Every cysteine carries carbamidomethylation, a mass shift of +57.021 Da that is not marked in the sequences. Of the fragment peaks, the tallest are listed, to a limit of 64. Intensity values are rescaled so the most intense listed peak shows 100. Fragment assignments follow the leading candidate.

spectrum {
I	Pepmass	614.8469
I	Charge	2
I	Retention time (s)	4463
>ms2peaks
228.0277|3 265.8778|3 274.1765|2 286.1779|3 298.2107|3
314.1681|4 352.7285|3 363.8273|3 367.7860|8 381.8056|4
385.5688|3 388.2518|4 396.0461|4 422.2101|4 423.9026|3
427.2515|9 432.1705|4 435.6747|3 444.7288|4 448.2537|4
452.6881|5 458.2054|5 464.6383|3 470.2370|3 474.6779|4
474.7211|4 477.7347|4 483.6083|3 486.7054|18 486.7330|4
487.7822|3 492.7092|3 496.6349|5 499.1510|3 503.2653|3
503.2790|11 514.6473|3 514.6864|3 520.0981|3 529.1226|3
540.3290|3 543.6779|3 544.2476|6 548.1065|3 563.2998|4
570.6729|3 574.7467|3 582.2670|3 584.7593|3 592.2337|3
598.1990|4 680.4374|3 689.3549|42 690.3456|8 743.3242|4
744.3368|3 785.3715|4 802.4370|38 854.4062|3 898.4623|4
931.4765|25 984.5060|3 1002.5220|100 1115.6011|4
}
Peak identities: 298.21 -> b3; 314.17 -> int(IAE); 388.25 -> y4; 427.25 -> b4; 503.28 -> y5; 540.33 -> b5; 689.35 -> y6; 802.44 -> y7; 931.48 -> y8; 984.51 -> y9-18; 1002.52 -> y9; 1115.60 -> y10
Peptide: LIAELWDAGIK (prob. 99%)
Modifications: none; Elemental formula: C58H93N13O16; Bond coverage: 7 of 10; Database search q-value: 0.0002; Protein: Histidine--tRNA ligase, mitochondrial (HARS2, A5D7V9)

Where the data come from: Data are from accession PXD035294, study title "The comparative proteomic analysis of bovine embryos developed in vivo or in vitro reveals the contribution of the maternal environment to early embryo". The sample was taken from Bos taurus. Digestion protease: trypsin. Acquired on timsTOF.